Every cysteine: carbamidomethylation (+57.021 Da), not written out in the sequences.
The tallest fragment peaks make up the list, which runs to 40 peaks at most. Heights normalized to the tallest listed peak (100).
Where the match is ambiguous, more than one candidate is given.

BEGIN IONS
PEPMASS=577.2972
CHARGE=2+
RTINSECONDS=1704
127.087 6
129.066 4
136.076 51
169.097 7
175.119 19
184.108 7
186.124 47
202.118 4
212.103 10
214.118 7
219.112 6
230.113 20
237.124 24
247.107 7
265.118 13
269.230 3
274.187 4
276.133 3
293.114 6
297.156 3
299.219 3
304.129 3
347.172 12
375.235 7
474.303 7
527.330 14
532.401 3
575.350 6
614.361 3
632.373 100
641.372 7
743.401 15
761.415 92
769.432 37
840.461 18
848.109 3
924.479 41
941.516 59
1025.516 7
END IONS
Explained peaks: y1 (175.119); y2 (274.187); y3 (375.235); y4 (474.303); y5 (575.350); y6 (632.373); y7 (761.415); y8 (924.479); y9 (1025.516); b2 (129.066); b3 (230.113); y6-H2O (614.361); y7-H2O (743.401); b3-H2O (212.103); a3 (202.118); TY-CO internal (237.124); TY-H2O internal (247.107); TY internal (265.118); YE internal (293.114); imm. Y (136.076)
Sequence: AGTYEGTVTVR
Certainty: 0.99
Close rivals: none
Precursor mass error: +2.0 ppm; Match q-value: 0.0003; Source protein: S8 family serine peptidase (PV946_07170, A0AAP3YD87); Species: Bacillus amyloliquefaciens; Neutral mass: 1152.580 Da; Residues whose order the peaks leave open: A1-G2
Apparently also in the isolation window: NVTAGANPVGVR (2+), giving b2 (214.118); y5 (527.330); y6 (641.372); y8 (769.432); y10 (941.516)

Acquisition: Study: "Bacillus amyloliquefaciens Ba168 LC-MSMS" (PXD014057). The sample under study is from Bacillus amyloliquefaciens. Experimental condition: strain: Ba168 (CGMCC 6462); material: culture supernatant proteins; medium: inorganic nitrogen medium (glucose, ammonium sulfate); time: 72 h; extract: ammonium sulfate precipitate, tryptic digest. Enzyme used for proteolysis: trypsin. The spectra were recorded on Q Exactive.